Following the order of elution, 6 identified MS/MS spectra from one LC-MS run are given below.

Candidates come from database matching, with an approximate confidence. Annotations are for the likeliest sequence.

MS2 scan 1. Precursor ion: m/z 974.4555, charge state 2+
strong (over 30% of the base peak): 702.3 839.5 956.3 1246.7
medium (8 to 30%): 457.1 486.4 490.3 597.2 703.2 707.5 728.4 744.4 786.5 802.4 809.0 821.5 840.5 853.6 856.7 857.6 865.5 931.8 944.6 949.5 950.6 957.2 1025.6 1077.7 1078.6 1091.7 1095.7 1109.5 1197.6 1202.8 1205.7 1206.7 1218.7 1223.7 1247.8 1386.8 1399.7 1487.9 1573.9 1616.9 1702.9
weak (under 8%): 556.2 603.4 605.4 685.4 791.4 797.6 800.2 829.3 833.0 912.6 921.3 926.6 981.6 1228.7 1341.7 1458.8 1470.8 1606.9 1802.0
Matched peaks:
- y4, 490.3
- y10-H2O 2+, 603.4
- y5, 605.4
- y6-NH3, 685.4
- y6, 702.3
- y6 iso1, 703.2
- b6-H2O, 707.5
- y12 2+, 744.4
- y13 2+, 809.0
- y7-H2O, 821.5
- y7, 839.5
- y7 iso1, 840.5
- b7, 853.6
- y14-H2O 2+, 856.7
- y14 2+, 865.5
- y8-H2O, 949.5
- y8-NH3, 950.6
- b8, 981.6
- y9-H2O, 1077.7
- y9-NH3, 1078.6
- b9-H2O, 1091.7
- y9, 1095.7
- b9, 1109.5
- y10-H2O, 1205.7
- y10-NH3, 1206.7
- a10, 1218.7
- y10, 1223.7
- b10-H2O, 1228.7
- b10, 1246.7
- b10 iso1, 1247.8
- y11, 1386.8
- b12, 1458.8
- y12-NH3, 1470.8
- y12, 1487.9
- b13, 1573.9
- y13, 1616.9
- b14, 1702.9
- b15, 1802.0
Top candidate: AFIETYQQQHPDDEVK [secure, 99%]
Share of listed intensity explained: 69% | Bonds covered: 14 of 15

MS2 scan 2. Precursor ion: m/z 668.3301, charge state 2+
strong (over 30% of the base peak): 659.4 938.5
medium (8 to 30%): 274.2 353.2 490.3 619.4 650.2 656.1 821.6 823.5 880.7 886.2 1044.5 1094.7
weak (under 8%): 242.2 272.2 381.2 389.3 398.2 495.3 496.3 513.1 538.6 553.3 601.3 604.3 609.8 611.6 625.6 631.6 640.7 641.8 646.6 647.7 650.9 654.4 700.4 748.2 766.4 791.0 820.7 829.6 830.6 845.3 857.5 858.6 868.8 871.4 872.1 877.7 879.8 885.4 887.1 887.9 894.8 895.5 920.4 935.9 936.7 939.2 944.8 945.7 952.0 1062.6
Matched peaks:
- b2, 242.2
- y2, 274.2
- b4-NH3, 381.2
- y3, 389.3
- y4, 490.3
- b5-H2O, 495.3
- b6-NH3, 553.3
- y5-H2O, 601.3
- y11 2+, 604.3
- y5, 619.4
- precursor-H2O 2+, 659.4
- b7-NH3, 700.4
- y6, 766.4
- y7, 823.5
- y8-H2O, 920.4
- y8, 938.5
- b10-H2O, 1044.5
- b10, 1062.6
- y10, 1094.7
Top candidate: QLGVDGFETDVR [secure, 99%]
Share of listed intensity explained: 60% | Bonds covered: 9 of 11

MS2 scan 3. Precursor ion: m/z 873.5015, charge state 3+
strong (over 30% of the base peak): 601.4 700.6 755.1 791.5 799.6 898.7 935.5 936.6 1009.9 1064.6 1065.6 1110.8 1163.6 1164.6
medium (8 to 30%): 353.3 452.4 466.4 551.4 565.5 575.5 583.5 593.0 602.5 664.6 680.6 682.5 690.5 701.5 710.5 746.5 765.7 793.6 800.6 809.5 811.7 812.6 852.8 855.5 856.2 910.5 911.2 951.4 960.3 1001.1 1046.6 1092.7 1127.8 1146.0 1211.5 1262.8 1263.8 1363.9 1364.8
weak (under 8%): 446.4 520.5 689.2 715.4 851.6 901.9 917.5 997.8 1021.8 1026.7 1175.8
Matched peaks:
- y5-H2O, 583.5
- y5, 601.4
- y5 iso1, 602.5
- y6-H2O, 682.5
- y6, 700.6
- y6 iso1, 701.5
- y14 2+, 755.1
- y7, 799.6
- y7 iso1, 800.6
- y15 2+, 811.7
- y8, 898.7
- b18-H2O 2+, 951.4
- b18 2+, 960.3
- b9, 997.8
- b19 2+, 1009.9
- y9, 1026.7
- b10-H2O, 1092.7
- b10, 1110.8
- y10, 1127.8
Top candidate: LVVVNKEQSLPANVTQVVVPDTLR [probable, 90%]
Share of listed intensity explained: 35% | Bonds covered: 8 of 23

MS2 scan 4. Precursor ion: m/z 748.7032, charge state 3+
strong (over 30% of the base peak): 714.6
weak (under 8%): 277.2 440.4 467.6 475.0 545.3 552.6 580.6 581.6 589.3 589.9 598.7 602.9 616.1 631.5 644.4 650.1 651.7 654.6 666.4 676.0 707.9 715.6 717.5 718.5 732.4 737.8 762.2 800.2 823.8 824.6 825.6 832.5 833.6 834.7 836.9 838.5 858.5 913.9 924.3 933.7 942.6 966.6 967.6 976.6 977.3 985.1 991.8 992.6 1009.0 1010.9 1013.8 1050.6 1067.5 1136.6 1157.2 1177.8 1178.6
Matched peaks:
- y10-H2O 2+, 580.6
- y10 2+, 589.3
- y7, 832.5
- y15 2+, 833.6
- b9, 966.6
Top candidate: YISSQADNSTPFTPNVSLFR [probable, 90%]
Share of listed intensity explained: 7% | Bonds covered: 4 of 19

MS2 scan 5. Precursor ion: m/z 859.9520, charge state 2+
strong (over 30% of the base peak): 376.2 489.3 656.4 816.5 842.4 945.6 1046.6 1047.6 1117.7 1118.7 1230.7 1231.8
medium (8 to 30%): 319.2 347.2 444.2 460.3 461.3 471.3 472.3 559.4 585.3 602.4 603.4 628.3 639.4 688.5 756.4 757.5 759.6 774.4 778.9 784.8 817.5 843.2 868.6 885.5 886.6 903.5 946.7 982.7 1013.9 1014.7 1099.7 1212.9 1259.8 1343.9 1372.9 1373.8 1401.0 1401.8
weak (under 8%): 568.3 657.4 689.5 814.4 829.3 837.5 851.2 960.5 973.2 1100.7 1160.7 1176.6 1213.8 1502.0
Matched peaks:
- b5, 559.4
- y5-NH3, 585.3
- y5, 602.4
- y5 iso1, 603.4
- y7, 816.5
- y7 iso1, 817.5
- precursor-H2O 2+, 851.2
- b8-H2O, 885.5
- b8-H2O iso1, 886.6
- b8 or y8, 903.5
- b10-H2O, 1099.7
- b10-H2O iso1, 1100.7
- b10, 1117.7
- b10 iso1, 1118.7
- y10, 1160.7
- y12-NH3, 1372.9
- y12-NH3 iso1, 1373.8
- y13-NH3, 1502.0
Top candidate: TVEDNRTSLTDQVLK [probable, 85%]
Share of listed intensity explained: 30% | Bonds covered: 3 of 14

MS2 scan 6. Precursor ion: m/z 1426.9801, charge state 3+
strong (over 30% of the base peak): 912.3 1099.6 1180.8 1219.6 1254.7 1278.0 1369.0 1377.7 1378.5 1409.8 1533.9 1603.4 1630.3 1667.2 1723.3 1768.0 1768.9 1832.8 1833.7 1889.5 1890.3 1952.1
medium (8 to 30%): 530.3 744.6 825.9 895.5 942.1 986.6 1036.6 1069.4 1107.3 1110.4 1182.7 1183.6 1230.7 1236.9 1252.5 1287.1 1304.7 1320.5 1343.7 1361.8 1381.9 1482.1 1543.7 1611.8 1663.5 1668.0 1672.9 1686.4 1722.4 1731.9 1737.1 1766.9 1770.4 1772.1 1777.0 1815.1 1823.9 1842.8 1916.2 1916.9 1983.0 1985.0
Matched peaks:
- y20 2+, 1183.6
- y22 2+, 1254.7
- b35 3+, 1278.0
- y24 2+, 1369.0
- y12, 1409.8
- y27 2+, 1533.9
- b15, 1543.7
- y29 2+, 1611.8
- b16, 1672.9
- y15, 1766.9
- y32 2+, 1768.0
- b17, 1772.1
- y33-H2O 2+, 1823.9
- y33 2+, 1832.8
- b18, 1842.8
- y34 2+, 1889.5
- b35 2+, 1916.2
Top candidate: MADAILEGQQGVSNEEVAAEQNIDLDEKEKSEETEATEE [probable, 90%]
Share of listed intensity explained: 31% | Bonds covered: 13 of 38

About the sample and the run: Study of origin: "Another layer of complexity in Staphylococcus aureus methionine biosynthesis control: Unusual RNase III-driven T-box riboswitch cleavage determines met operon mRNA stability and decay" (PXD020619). Taxonomy: Staphylococcus aureus subsp. aureus str. Newman. Protein cleavage by trypsin. Which fragmentation method? CID. Fragment masses are of low resolution, good to about 0.5 m/z.